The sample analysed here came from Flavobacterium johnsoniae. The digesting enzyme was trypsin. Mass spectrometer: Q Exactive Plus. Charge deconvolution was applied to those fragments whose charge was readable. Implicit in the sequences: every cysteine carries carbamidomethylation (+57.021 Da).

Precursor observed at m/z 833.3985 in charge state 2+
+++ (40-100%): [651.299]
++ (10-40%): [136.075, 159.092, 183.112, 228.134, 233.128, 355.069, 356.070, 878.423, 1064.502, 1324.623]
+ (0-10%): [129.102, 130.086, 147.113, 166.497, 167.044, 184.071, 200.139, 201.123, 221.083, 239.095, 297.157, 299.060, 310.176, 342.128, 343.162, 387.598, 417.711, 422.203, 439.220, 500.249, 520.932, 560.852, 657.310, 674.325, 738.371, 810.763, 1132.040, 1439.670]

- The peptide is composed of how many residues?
  A total of 14 residues.

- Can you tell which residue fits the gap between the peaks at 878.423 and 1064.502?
  Here the gap is 186.079, a match for tryptophan (W) with its residue mass of 186.079.

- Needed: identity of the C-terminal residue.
  Lysine, written K.

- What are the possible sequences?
  GGLNPYWNIPDEYK (prob. 0.99)

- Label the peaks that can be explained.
  147.113 y1
310.176 y2
439.220 y3
651.299 y5
878.423 y7
1064.502 y8
1324.623 y10
228.134 b3
129.102 y1-H2O
130.086 y1-NH3
422.203 b5-NH3
200.139 a3
342.128 int. PDE
674.325 int. PYWNI
136.075 Imm-Y
159.092 Imm-W

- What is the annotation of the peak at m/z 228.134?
  Peak at m/z 228.134, assigned b3: the first 3 residues (GGL), charge 1+.